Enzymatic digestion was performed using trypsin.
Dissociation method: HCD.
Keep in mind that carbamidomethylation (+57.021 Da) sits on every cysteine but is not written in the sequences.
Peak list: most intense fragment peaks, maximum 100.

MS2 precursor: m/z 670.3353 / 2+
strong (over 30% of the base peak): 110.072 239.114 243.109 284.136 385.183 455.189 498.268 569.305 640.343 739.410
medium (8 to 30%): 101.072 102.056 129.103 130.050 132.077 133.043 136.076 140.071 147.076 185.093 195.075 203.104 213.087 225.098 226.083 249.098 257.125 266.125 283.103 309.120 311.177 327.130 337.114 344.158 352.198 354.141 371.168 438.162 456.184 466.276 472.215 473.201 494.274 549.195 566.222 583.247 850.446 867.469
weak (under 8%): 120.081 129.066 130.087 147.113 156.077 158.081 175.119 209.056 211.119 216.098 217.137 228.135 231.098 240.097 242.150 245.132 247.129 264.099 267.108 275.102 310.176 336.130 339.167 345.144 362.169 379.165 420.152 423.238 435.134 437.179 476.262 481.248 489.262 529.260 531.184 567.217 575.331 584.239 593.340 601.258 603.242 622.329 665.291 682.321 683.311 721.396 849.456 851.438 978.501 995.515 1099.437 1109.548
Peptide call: ETNQQVAALTHQ
Confidence: 99%
Formula: C55H90N18O21 | Share of listed intensity explained: 65% | Bond coverage: 10 of 11 | Measured neutral mass: 1338.656 Da | Specificity: one end was not made by the enzyme | Order not fixed by the main ion series: E1-T2
Ions assigned: immonium Q = 101.07 | a(1) = 102.06 | immonium H = 110.07 | y(1)-18 = 129.07 | y(1)-17 = 130.05 | y(1) = 147.08 | a(2) = 203.10 | int. TH-28 = 211.12 | b(2)-18 = 213.09 | int. TN = 216.10 | int. QV = 228.14 | b(2) = 231.10 | int. TH = 239.11 | int. VAA = 242.15 | int. NQ = 243.11 | int. QQ = 257.13 | y(2)-18 = 266.13 | y(2)-17 = 267.11 | y(2) = 284.14 | b(3)-18 = 327.13 | int. TNQ = 344.16 | b(3) = 345.14 | int. LTH = 352.20 | int. NQQ = 371.17 | y(3) = 385.18 | int. ALTH = 423.24 | b(4)-18 = 455.19 | int. TNQQ = 472.22 | b(4) = 473.20 | y(9)-18^2 = 489.26 | y(4) = 498.27 | y(5) = 569.31 | b(5)-18 = 583.25 | b(5) = 601.26 | y(6)-18 = 622.33 | y(6) = 640.34 | b(6)-18 = 682.32 | y(7)-18 = 721.40 | y(7) = 739.41 | y(8)-18 = 849.46 | y(8)-17 = 850.45 | y(8) = 867.47 | y(9)-17 = 978.50